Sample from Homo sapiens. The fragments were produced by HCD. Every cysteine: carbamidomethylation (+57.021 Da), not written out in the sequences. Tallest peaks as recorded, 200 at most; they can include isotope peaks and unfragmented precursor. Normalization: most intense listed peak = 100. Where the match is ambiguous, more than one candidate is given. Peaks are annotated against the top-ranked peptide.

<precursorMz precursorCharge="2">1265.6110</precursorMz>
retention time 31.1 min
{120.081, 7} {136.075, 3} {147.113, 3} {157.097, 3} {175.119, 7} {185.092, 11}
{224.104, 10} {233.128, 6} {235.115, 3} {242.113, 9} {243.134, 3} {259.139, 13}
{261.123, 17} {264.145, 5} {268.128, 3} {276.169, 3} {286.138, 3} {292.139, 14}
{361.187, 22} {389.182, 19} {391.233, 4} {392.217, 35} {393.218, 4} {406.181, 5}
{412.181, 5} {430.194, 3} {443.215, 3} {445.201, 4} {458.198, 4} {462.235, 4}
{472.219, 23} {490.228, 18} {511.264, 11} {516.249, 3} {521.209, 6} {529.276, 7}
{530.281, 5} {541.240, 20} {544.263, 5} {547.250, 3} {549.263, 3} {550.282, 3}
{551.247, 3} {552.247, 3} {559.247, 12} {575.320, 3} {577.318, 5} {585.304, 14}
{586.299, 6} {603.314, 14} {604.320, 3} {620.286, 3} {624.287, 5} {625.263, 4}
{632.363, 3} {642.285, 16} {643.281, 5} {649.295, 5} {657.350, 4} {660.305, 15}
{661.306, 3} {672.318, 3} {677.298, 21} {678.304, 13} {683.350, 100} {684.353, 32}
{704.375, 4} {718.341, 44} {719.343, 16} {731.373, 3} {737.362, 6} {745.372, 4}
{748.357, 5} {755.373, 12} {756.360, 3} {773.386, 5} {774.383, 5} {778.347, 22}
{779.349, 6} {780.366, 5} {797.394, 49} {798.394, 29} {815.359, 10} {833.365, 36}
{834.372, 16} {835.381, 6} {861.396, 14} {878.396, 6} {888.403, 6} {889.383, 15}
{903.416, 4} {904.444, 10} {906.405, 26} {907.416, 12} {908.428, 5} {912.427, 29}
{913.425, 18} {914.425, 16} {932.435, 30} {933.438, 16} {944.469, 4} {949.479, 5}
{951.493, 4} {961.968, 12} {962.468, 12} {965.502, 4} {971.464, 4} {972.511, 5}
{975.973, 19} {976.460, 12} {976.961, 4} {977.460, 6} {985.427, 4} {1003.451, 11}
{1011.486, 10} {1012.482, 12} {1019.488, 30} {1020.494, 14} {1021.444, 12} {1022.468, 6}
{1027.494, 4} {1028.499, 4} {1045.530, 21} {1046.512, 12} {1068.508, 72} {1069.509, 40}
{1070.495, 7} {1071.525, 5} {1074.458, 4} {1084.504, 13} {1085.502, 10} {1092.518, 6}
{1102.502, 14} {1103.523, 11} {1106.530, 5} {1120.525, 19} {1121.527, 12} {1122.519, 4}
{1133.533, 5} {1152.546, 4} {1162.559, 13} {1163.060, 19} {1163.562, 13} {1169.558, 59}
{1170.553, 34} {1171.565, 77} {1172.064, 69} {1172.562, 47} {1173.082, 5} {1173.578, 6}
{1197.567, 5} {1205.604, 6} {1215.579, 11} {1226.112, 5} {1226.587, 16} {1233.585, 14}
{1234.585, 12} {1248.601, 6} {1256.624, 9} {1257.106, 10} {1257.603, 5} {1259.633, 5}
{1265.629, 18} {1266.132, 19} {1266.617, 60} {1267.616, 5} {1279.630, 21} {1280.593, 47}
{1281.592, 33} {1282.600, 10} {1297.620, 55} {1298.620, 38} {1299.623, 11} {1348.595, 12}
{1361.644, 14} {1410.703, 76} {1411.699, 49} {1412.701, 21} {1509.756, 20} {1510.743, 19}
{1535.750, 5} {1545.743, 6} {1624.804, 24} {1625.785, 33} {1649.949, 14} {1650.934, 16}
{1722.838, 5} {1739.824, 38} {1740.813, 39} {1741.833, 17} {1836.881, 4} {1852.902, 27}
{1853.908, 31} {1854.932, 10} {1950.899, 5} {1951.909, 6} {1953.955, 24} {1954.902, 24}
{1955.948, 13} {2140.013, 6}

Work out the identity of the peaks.
683.350 -> y6, 1171.565 -> y22++, 1410.703 -> y13, 1068.508 -> y10, 1172.064 -> y22++ iso1, 1169.558 -> y11, 1297.620 -> y12, 1411.699 -> y13 iso1, 797.394 -> y7, 1172.562 -> y22++ iso2, 1280.593 -> y12-NH3, 1069.509 -> y10 iso1, 1298.620 -> y12 iso1, 1739.824 -> y16, 392.217 -> y3, 1170.553 -> y11 iso1, 1281.592 -> y12-NH3 iso1, 684.353 -> y6 iso1, 1853.908 -> y17 iso1, 912.427 -> y8, 798.394 -> y7 iso1, 1852.902 -> y17, 1953.955 -> y18, 1624.804 -> y15, 1412.701 -> y13 iso2, 1509.756 -> y14, 389.182 -> PSGF internal, 1120.525 -> b11, 1163.060 -> y22-H2O++ iso1, 913.425 -> y8 iso1, 490.228 -> PSGFT internal, 261.123 -> PY internal, 914.425 -> y8 iso2, 660.305 -> b7-H2O, 1233.585 -> b12, 603.314 -> PSGFTL internal, 1102.502 -> b11-H2O, 1361.644 -> b13, 292.139 -> PGH internal, 1162.559 -> y22-H2O++, 1163.562 -> y22-H2O++ iso2, 559.247 -> b6-H2O, 1021.444 -> b10, 1012.482 -> y9 iso1, 1121.527 -> b11 iso1, 1234.585 -> b12 iso1, 185.092 -> PS internal, 1299.623 -> y12 iso2, 511.264 -> y4-H2O, 1215.579 -> b12-H2O, 1282.600 -> y12-NH3 iso2, 1011.486 -> y9, 1257.106 -> parent-NH3++, 224.104 -> PSG-H2O internal, 242.113 -> PSG internal, 120.081 -> Imm-F, 529.276 -> y4, 1092.518 -> a11, 2140.013 -> y20-H2O, 233.128 -> PY-CO internal, 586.299 -> y5, 1205.604 -> a12, 888.403 -> b9-H2O, 406.181 -> NPGH internal, 773.386 -> b8-H2O, 1257.603 -> parent-NH3++ iso1, 780.366 -> y7-NH3, 412.181 -> b5-H2O, 393.218 -> y3 iso1, 604.320 -> PSGFTL internal iso1, 430.194 -> b5, 661.306 -> b7-H2O iso1, 136.075 -> Imm-Y, 157.097 -> GV internal, 443.215 -> LDDV internal, 268.128 -> b3-H2O, 286.138 -> b3

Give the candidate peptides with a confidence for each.
STPSGFTLDDVIQTGVDNPGHPYI (prob. 0.99)

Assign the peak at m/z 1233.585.
m/z 1233.585 is b12: the first 12 residues (STPSGFTLDDVI), charge 1+.

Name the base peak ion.
It is y6 at m/z 683.350: the last 6 residues (PGHPYI), charge 1+.

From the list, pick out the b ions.
b3, b5, b10, b11, b12 and b13.

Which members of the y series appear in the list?
y3, y4, y5, y6, y7, y8, y9, y10, y11, y12, y13, y14, y15, y16, y17, y18 and y22.